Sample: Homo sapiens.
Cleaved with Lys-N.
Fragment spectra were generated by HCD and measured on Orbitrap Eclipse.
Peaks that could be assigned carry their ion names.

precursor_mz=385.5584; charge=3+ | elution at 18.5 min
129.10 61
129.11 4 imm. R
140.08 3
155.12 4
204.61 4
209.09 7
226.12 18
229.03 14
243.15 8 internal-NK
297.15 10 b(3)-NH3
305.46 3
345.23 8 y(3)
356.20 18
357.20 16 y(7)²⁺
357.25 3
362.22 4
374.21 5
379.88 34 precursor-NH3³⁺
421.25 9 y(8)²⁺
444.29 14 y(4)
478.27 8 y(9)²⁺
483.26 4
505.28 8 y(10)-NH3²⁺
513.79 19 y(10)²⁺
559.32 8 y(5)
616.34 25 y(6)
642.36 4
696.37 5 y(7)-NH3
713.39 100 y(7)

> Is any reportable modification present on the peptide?
None.

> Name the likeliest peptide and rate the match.
KANKPGDVVRA [99%]

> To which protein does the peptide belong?
Cytosol aminopeptidase (LAP3, P28838), residues 342 to 352.